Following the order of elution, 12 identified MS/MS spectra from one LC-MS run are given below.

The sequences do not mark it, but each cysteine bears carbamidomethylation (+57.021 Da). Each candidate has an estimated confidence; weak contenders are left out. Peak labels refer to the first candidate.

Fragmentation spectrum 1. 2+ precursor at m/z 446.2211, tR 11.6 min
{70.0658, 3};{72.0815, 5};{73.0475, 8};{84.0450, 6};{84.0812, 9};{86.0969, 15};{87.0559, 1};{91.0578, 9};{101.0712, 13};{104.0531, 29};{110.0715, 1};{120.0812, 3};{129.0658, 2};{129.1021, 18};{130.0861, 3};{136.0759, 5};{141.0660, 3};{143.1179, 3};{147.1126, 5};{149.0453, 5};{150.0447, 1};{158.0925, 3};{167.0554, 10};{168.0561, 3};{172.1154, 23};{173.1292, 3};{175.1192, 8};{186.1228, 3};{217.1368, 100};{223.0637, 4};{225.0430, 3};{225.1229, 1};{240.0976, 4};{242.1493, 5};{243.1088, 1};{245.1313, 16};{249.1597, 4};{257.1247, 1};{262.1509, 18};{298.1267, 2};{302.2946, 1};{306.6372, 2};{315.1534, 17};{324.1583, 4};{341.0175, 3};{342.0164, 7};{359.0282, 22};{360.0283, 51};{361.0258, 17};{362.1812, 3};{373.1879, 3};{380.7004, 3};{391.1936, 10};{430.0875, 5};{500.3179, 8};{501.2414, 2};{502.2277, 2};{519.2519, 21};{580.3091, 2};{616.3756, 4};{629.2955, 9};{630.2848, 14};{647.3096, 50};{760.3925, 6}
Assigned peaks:
mz,ion
84.0450,immonium E-H2O
86.0969,immonium L/I
101.0712,immonium Q
104.0531,immonium M
158.0925,y1-NH3
175.1192,y1
217.1368,a2
242.1493,int IQ
245.1313,b2
257.1247,int QQ
262.1509,y2
315.1534,y5-H2O 2+
324.1583,y5 2+
373.1879,b3
380.7004,y6 2+
391.1936,y3
501.2414,y4-H2O
502.2277,y4-NH3
519.2519,y4
629.2955,y5-H2O
630.2848,b5
647.3096,y5
760.3925,y6
Top hit: MIQQESR
Estimated confidence: 0.99
Not ruled out: -
Monoisotopic mass: 890.4280 Da
Precursor error: -0.4 ppm
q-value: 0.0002
Residues the ladder does not order: none

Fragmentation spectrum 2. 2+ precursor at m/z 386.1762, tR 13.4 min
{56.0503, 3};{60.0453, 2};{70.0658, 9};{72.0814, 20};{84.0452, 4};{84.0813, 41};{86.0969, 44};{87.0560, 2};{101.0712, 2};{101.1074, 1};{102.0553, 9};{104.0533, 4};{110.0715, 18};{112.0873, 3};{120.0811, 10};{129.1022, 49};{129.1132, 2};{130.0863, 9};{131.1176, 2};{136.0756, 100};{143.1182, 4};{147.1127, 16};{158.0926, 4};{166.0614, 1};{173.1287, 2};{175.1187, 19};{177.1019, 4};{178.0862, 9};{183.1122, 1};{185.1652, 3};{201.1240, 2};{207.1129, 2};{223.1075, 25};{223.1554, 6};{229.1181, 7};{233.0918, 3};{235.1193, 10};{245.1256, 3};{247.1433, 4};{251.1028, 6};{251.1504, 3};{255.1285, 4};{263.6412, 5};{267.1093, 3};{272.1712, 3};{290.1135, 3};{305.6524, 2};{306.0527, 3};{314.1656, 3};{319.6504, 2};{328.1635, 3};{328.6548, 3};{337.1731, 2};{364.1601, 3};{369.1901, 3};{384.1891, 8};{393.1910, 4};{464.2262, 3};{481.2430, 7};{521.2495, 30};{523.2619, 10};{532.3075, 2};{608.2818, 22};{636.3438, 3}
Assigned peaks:
mz,ion
60.0453,immonium S
104.0533,immonium M
112.0873,immonium R-NH3
129.1132,immonium R
136.0756,immonium Y
158.0926,y1-NH3
175.1187,y1
223.1075,a2
233.0918,b2-H2O
245.1256,y2-NH3
251.1028,b2
290.1135,b3-H2O
393.1910,y3
464.2262,y4
521.2495,y5
608.2818,y6
Top hit: YSGAMSR
Estimated confidence: 0.98
Not ruled out: -
Monoisotopic mass: 770.3381 Da
Precursor error: -0.4 ppm
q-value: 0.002
Residues the ladder does not order: M5-S6

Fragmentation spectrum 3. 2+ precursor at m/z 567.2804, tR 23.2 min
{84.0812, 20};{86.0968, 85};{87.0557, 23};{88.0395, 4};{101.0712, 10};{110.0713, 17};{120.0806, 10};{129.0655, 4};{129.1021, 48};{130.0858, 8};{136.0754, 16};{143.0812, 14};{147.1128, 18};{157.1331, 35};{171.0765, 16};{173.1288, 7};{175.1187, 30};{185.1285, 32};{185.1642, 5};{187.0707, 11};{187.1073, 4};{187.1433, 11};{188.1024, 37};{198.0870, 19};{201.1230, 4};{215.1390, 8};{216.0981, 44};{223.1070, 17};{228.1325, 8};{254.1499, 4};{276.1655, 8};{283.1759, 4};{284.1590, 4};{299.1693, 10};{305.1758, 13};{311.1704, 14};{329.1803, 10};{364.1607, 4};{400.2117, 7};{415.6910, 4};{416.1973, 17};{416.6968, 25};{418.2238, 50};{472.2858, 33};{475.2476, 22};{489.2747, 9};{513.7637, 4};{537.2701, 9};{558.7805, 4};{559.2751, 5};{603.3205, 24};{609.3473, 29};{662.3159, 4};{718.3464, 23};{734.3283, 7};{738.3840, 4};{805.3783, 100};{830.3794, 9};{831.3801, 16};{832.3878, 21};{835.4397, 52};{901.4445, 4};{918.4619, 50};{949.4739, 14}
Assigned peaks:
mz,ion
86.0968,immonium L/I
87.0557,a1
88.0395,immonium D
173.1288,int LS-CO
175.1187,y1
187.1433,int TL-CO
188.1024,a2
198.0870,b2-H2O
201.1230,int LS
215.1390,int TL
216.0981,b2
276.1655,y2
311.1704,b3-H2O
329.1803,b3
489.2747,y5
603.3205,y6
718.3464,y7
805.3783,y8
918.4619,y9
Top hit: NTLSDNGGVTR
Estimated confidence: 0.99
Not ruled out: -
Monoisotopic mass: 1132.5473 Da
Precursor error: -0.9 ppm
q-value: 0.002
Residues the ladder does not order: N1-T2, G7-V9

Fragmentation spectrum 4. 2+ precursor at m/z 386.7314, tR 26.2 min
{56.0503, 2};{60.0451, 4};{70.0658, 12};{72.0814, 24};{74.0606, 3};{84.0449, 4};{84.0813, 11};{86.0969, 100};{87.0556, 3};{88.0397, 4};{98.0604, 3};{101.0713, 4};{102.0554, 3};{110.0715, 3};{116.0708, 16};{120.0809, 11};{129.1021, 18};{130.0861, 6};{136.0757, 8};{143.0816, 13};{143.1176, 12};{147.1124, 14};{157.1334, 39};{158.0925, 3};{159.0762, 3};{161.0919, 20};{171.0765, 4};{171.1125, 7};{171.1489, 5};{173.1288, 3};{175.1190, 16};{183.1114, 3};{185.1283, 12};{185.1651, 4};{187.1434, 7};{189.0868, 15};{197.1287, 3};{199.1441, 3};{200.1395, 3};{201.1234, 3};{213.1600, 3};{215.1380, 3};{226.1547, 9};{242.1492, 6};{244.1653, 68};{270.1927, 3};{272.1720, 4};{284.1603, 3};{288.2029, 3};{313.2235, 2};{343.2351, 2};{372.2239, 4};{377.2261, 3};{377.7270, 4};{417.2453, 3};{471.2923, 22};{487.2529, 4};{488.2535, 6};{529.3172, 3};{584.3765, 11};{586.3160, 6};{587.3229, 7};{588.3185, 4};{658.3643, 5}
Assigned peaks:
mz,ion
60.0451,a1
70.0658,immonium P
72.0814,immonium V
74.0606,immonium T
84.0813,immonium K-NH3
86.0969,immonium L/I
129.1021,y1-H2O
130.0861,y1-NH3
143.1176,int IG-CO
147.1124,y1
161.0919,a2
171.0765,b2-H2O
171.1125,int IG
187.1434,int TI-CO
189.0868,b2
197.1287,int VP
215.1380,int TI
226.1547,y2-H2O
242.1492,int IGA
244.1653,y2
284.1603,b3-H2O
343.2351,y3
377.7270,precursor-H2O 2+
471.2923,y5
584.3765,y6
Top hit: STIGAVPK
Estimated confidence: 0.98
Not ruled out: -
Monoisotopic mass: 771.4491 Da
Precursor error: -1.0 ppm
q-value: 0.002
Residues the ladder does not order: S1-T2, G4-A5

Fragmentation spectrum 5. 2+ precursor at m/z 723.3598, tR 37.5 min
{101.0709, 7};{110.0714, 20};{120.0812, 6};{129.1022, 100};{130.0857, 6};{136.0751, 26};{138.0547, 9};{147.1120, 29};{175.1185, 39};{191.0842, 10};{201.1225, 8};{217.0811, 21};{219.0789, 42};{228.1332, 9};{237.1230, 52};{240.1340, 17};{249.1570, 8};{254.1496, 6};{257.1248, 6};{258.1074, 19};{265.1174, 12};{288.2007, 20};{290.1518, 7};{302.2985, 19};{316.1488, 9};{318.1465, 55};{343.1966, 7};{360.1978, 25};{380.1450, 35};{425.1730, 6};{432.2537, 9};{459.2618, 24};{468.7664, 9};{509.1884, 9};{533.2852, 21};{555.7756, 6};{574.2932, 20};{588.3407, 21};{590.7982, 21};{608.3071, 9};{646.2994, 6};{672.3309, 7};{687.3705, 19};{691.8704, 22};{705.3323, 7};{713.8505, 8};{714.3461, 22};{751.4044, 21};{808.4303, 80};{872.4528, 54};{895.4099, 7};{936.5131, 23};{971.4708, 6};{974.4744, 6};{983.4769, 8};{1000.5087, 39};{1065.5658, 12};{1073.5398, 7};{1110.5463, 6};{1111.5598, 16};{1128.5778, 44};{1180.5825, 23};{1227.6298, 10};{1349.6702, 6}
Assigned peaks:
mz,ion
101.0709,immonium Q
175.1185,y1
191.0842,a2
219.0789,b2
254.1496,b3-CH4SO
290.1518,a3
318.1465,b3
360.1978,y3
459.2618,y4
555.7756,y10-H2O 2+
574.2932,y5
687.3705,y6
714.3461,precursor-H2O 2+
808.4303,b8-CH4SO
872.4528,y8
983.4769,y9-NH3
1000.5087,y9
1110.5463,y10-H2O
1111.5598,y10-NH3
1128.5778,y10
1227.6298,y11
Top hit: M[+15.9949]AVQQGQIDVANR
Estimated confidence: 0.99
Not ruled out: -
Monoisotopic mass: 1444.7093 Da
Precursor error: -2.9 ppm
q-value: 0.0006
Residues the ladder does not order: M1-A2, G6-Q7, A11-N12

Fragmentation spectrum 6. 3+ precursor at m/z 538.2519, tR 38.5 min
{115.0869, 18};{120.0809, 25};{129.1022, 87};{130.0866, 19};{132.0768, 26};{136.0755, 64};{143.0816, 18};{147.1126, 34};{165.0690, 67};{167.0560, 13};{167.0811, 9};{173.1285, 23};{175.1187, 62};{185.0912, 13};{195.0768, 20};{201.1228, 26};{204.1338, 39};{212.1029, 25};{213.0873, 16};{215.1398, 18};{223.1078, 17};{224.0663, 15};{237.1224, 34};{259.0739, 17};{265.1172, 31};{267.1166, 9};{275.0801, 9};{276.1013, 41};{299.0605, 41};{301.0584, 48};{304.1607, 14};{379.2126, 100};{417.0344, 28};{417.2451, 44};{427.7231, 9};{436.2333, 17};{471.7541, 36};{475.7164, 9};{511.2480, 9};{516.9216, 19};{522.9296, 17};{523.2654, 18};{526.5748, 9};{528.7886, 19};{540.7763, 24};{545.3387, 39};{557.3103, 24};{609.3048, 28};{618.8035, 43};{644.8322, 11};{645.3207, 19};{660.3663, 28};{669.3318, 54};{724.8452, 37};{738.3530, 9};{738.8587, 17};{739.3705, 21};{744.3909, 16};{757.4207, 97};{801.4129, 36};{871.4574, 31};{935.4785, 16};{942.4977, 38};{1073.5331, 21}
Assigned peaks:
mz,ion
136.0755,immonium Y
175.1187,y1
185.0912,int PD-CO
212.1029,b2-CH4SO
213.0873,int PD
237.1224,int TY-CO
259.0739,b2-NH3
265.1172,int TY
276.1013,b2
304.1607,y2
379.2126,y6 2+
417.2451,y3
427.7231,y7-NH3 2+
436.2333,y7 2+
471.7541,y8 2+
516.9216,precursor-CH4SO 3+
545.3387,y4
618.8035,y10 2+
660.3663,y5
669.3318,y11 2+
724.8452,y12-NH3 2+
757.4207,y6
871.4574,y7
942.4977,y8
1073.5331,y9
Top hit: M[+15.9949]QTYMANPDKIER
Estimated confidence: 0.99
Not ruled out: -
Monoisotopic mass: 1611.7385 Da
Precursor error: -2.9 ppm
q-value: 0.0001
Residues the ladder does not order: M1-Q2

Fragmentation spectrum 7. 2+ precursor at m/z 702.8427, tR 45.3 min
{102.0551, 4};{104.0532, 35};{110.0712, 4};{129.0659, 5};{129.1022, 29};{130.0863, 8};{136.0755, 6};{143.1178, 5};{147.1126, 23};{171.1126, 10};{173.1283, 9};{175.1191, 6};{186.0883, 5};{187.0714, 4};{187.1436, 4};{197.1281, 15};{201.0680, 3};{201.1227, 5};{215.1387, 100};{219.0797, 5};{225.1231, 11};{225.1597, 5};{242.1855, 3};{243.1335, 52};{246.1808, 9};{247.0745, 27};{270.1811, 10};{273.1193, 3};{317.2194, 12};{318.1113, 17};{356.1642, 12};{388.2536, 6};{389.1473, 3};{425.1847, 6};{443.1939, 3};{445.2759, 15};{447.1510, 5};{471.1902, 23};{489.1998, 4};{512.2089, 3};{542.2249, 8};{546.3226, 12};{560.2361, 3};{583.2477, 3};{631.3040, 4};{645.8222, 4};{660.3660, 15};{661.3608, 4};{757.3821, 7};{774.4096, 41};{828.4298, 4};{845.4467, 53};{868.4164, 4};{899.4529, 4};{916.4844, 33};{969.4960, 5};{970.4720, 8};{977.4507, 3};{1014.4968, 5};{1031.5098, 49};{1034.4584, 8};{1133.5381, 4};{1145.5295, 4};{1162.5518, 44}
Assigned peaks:
mz,ion
102.0551,a1
104.0532,immonium M
129.0659,int GA
129.1022,y1-H2O
130.0863,y1-NH3
143.1178,int AV-CO
147.1126,y1
171.1126,int AV
186.0883,int AN
187.0714,int DA
215.1387,a2
219.0797,int MD-CO
225.1231,b2-H2O
243.1335,b2
246.1808,y2
247.0745,int MD
273.1193,int NTG
317.2194,y3
318.1113,int MDA
356.1642,b3-H2O
388.2536,y4
389.1473,int MDAA
445.2759,y5
471.1902,b4-H2O
489.1998,b4
542.2249,b5-H2O
546.3226,y6
560.2361,b5
660.3660,y7
757.3821,y8-NH3
774.4096,y8
845.4467,y9
899.4529,y10-NH3
916.4844,y10
1031.5098,y11
1145.5295,y12-NH3
1162.5518,y12
Top hit: EIMDAANNTGAAVK
Estimated confidence: 0.99
Not ruled out: -
Monoisotopic mass: 1403.6715 Da
Precursor error: -0.4 ppm
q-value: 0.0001
Residues the ladder does not order: E1-I2

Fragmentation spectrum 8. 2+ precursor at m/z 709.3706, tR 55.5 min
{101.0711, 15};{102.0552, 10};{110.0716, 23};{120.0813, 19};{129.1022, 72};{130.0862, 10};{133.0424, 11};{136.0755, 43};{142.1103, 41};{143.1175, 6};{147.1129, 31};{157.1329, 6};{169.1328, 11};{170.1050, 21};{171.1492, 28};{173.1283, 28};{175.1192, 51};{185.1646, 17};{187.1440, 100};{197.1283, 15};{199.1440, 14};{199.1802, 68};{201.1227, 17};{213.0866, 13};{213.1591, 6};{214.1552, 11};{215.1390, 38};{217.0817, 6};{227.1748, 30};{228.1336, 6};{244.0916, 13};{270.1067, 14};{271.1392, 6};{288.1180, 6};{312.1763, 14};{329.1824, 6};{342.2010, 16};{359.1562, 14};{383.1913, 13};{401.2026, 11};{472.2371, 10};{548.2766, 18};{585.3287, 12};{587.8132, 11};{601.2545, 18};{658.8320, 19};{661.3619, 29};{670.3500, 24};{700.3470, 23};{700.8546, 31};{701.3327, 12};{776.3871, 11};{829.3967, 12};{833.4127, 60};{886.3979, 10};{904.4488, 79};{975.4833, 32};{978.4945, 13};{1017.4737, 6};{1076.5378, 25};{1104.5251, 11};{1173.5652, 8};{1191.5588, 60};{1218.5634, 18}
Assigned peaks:
mz,ion
175.1192,y1
199.1802,a2
227.1748,b2
244.0916,int AGD
270.1067,int DTA-H2O
288.1180,int DTA
342.2010,b3
359.1562,int DTAA
401.2026,int IDTA
548.2766,y6
585.3287,b6
661.3619,y7
700.8546,precursor-NH3 2+
776.3871,y8
833.4127,y9
904.4488,y10
975.4833,y11
1076.5378,y12
1173.5652,y13-H2O
1191.5588,y13
Top hit: IIDTAAGDLGSSAAR
Estimated confidence: 0.99
Not ruled out: -
Monoisotopic mass: 1416.7209 Da
Precursor error: +4.1 ppm
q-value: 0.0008
Residues the ladder does not order: G10-A14

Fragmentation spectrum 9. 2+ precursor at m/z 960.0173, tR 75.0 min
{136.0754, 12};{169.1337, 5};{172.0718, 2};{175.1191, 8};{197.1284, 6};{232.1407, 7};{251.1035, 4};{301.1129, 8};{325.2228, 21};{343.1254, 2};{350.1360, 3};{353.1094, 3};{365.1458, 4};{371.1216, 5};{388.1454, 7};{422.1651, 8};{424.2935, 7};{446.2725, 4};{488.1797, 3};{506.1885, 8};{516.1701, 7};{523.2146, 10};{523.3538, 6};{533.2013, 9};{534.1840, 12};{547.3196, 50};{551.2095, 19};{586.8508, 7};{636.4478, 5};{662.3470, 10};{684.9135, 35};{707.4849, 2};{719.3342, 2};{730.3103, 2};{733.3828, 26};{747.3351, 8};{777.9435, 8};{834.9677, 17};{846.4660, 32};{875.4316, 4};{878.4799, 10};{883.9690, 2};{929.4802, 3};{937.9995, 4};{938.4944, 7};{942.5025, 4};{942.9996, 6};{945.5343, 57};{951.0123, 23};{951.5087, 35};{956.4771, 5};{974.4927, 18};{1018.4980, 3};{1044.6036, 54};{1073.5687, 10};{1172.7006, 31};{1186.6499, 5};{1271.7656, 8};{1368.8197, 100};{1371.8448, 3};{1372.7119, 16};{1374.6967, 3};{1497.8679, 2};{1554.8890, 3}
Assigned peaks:
mz,ion
136.0754,immonium Y
169.1337,int PV-CO
172.0718,int NG
175.1191,y1
197.1284,int PV
232.1407,y2
251.1035,b2
301.1129,int NGE
325.2228,int PVK
365.1458,b3
388.1454,int SNGE
422.1651,b4
424.2935,int PVKV
446.2725,y4
523.2146,a5
533.2013,b5-H2O
534.1840,b5-NH3
547.3196,y5
551.2095,b5
586.8508,y11 2+
636.4478,int PVKVVI
662.3470,y6
684.9135,y13 2+
719.3342,a7
730.3103,b7-NH3
733.3828,y7
747.3351,b7
777.9435,y15 2+
834.9677,y16 2+
846.4660,y8
875.4316,b8
878.4799,y17 2+
945.5343,y9
951.0123,precursor-H2O 2+
951.5087,precursor-NH3 2+
956.4771,b9-H2O
974.4927,b9
1044.6036,y10
1073.5687,b10
1172.7006,y11
1186.6499,b11
1271.7656,y12
1368.8197,y13
1372.7119,b13
1497.8679,y14
1554.8890,y15
Top hit: YSNGEPVKVVIADTTIGR
Estimated confidence: 0.99
Not ruled out: -
Monoisotopic mass: 1918.0160 Da
Precursor error: +2.1 ppm
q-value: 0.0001
Residues the ladder does not order: T15-I16

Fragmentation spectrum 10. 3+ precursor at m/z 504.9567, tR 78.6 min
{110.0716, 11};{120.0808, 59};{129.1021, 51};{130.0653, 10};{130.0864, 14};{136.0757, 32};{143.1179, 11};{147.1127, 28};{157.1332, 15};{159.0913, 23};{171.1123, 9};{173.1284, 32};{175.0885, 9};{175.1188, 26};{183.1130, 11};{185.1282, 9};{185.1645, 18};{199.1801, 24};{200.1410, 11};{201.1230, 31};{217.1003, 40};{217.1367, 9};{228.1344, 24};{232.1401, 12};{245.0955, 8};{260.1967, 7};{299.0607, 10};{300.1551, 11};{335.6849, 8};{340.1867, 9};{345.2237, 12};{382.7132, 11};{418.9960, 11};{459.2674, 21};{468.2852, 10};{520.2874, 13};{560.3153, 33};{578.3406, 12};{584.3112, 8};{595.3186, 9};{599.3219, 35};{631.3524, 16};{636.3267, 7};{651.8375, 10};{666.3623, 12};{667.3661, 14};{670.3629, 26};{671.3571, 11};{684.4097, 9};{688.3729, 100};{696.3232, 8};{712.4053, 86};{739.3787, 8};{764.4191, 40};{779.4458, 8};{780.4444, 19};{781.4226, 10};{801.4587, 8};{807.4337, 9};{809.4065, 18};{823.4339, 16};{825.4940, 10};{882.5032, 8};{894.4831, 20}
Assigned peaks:
mz,ion
143.1179,a2
171.1123,b2
175.1188,y1
200.1410,a3
228.1344,b3
345.2237,y3
560.3153,y6
631.3524,y7
712.4053,b9
801.4587,y9
882.5032,b11
Top hit: AVGAGSIVGAVAGASVAR
Estimated confidence: 0.90
Not ruled out: -
Monoisotopic mass: 1511.8420 Da
Precursor error: +4.1 ppm
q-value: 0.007
Residues the ladder does not order: A1-V2, A4-G9, A10-V11, G13-S15, V16-A17

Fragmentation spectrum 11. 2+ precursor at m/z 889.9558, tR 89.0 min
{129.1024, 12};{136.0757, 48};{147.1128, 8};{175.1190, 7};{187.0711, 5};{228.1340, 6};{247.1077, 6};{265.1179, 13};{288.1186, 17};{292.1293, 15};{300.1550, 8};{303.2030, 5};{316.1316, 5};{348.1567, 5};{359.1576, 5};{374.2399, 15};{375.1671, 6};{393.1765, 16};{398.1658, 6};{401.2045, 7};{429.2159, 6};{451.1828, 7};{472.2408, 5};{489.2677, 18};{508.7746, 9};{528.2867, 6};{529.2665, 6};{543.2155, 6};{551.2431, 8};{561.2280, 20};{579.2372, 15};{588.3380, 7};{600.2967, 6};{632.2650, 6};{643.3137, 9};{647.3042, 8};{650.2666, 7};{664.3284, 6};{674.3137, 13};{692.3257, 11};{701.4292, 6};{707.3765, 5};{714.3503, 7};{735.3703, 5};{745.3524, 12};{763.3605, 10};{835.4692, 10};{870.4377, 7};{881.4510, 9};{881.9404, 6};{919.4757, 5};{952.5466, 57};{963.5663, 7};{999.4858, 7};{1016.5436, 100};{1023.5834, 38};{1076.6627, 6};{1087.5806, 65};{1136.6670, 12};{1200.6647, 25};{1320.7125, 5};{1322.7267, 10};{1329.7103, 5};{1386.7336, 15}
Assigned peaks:
mz,ion
129.1024,y1-H2O
136.0757,immonium Y
147.1128,y1
187.0711,int GE
228.1340,int AGV
247.1077,int YT-H2O
265.1179,int YT
288.1186,int TGE
292.1293,b3
300.1550,int GEI
303.2030,y3
316.1316,int PAM[+15.9949]
374.2399,y4
375.1671,b4-H2O
393.1765,b4
401.2045,int TGEI
429.2159,int PAM[+15.9949]L
451.1828,int YTGE
472.2408,y5-NH3
489.2677,y5
508.7746,y10 2+
528.2867,int PAM[+15.9949]LV
551.2431,a6
561.2280,b6-H2O
579.2372,b6
588.3380,y6
643.3137,int PAM[+15.9949]LVD
664.3284,a7
674.3137,b7-H2O
692.3257,b7
735.3703,a8
745.3524,b8-H2O
763.3605,b8
952.5466,y10-CH4SO
1016.5436,y10
1023.5834,y11-CH4SO
1087.5806,y11
1136.6670,y12-CH4SO
1200.6647,y12
1322.7267,y14-CH4SO
1329.7103,y13
1386.7336,y14
Top hit: GAYTGEIAPAM[+15.9949]LVDAGVK
Estimated confidence: 0.99
Not ruled out: -
Monoisotopic mass: 1777.8920 Da
Precursor error: +2.8 ppm
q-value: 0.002
Residues the ladder does not order: G1-Y3, P9-L12, G16-V17

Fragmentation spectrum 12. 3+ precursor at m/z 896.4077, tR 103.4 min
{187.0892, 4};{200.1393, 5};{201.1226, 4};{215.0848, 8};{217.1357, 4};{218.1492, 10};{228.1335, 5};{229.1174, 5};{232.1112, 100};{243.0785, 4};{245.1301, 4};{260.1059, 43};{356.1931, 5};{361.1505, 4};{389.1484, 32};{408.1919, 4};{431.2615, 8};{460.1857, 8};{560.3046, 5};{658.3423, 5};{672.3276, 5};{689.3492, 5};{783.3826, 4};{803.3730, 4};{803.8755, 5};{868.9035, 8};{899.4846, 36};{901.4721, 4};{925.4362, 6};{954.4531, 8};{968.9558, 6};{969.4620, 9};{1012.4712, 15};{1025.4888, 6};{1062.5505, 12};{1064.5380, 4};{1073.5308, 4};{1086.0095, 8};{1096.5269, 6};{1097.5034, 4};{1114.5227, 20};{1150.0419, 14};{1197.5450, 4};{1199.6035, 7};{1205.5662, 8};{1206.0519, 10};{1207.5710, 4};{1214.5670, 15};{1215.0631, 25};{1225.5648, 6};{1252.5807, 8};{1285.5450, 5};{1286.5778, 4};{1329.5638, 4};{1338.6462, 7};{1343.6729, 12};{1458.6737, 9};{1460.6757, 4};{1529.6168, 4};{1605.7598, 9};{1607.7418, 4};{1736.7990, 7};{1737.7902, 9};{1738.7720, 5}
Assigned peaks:
mz,ion
200.1393,y2-H2O
201.1226,y2-NH3
217.1357,int IM-CO
218.1492,y2
229.1174,int VE
232.1112,a2
245.1301,int IM
260.1059,b2
361.1505,a3
389.1484,b3
431.2615,y4
460.1857,b4
560.3046,y5
672.3276,y12 2+
689.3492,y6
803.3730,y14 2+
803.8755,y14 2+ isotope
868.9035,y15 2+
899.4846,y8
925.4362,y16 2+
968.9558,y17 2+
969.4620,y17 2+ isotope
1012.4712,y18 2+
1062.5505,y9
1086.0095,y19 2+
1114.5227,y20 2+
1150.0419,y21 2+
1199.6035,y10
1205.5662,y22-H2O 2+
1206.0519,y22-NH3 2+
1214.5670,y22 2+
1215.0631,y22 2+ isotope
1343.6729,y12
1458.6737,y13
1605.7598,y14
1736.7990,y15
1737.7902,y15 isotope
Top hit: CVEAGFSSIMFDGSHYPIEENVAK
Estimated confidence: 0.99
Not ruled out: -
Monoisotopic mass: 2686.2043 Da
Precursor error: -1.1 ppm
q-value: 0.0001
Residues the ladder does not order: C1-V2, G13-S14, P17-I18, N21-V22, A23-K24

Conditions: Peptides were produced with trypsin as the protease.